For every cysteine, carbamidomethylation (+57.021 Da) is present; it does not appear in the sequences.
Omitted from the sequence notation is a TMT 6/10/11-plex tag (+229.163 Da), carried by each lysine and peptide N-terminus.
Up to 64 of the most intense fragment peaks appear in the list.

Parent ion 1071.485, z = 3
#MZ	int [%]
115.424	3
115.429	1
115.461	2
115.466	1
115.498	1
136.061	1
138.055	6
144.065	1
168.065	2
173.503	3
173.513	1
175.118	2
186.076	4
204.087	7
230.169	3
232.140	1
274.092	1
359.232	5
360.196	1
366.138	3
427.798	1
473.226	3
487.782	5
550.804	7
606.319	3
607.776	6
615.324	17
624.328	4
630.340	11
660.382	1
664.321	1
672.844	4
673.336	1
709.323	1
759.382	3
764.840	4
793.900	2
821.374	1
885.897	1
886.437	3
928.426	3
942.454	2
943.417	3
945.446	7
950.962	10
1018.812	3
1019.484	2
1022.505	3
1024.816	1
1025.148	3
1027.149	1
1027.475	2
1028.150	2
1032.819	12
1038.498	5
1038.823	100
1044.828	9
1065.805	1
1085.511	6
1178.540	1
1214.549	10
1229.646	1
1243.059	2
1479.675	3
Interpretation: REDEGEPGDEGQLEDEGS[Phospho]QEKQGR
Match confidence: very high
Alternative assignments: none in contention
Mods: phosphorylation on S18 | Molecular formula: C120[13C]8H205N36[15N]2O56P | Backbone bonds with an ion: 13 of 23 | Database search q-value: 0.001 | Protein: Transcription elongation factor A protein-like 3 (TCEAL3, Q969E4) | Organism: Homo sapiens | Order not fixed by the main ion series: R1-D3, G5-E6, P7-D9, E10-Q12, E16-S18, Q19-E20
Identified fragments: [(175.118, "y1"), (232.140, "y2"), (360.196, "y3"), (359.232, "y4++"), (487.782, "y6++"), (664.321, "y9++"), (630.340, "b3"), (759.382, "b4"), (945.446, "b6"), (473.226, "b6++"), (1214.549, "b9"), (607.776, "b9++"), (764.840, "b12++"), (821.374, "b13++"), (885.897, "b14++"), (943.417, "b15++"), (550.804, "y8-H3PO4++"), (1229.646, "y9-H3PO4"), (615.324, "y9-H3PO4++"), (672.844, "y10-H3PO4++"), (793.900, "y12-H3PO4++"), (886.437, "y14-H3PO4++"), (950.962, "y15-H3PO4++"), (1085.511, "y18-H3PO4++"), (1178.540, "y20-H3PO4++"), (1243.059, "y21-H3PO4++"), (928.426, "b6-NH3"), (1038.823, "parent-H3PO4+++"), (1065.805, "parent-NH3+++"), (230.169, "cleaved tag")]

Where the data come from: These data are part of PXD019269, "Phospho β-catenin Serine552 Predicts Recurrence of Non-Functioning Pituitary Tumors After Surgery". The biological material was derived from Homo sapiens. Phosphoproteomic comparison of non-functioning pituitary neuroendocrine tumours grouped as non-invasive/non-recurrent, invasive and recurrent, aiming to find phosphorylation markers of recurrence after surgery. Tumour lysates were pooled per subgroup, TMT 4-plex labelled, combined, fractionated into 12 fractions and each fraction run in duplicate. Proteins were proteolysed with trypsin. Fragmentation by HCD; spectra measured on LTQ Orbitrap.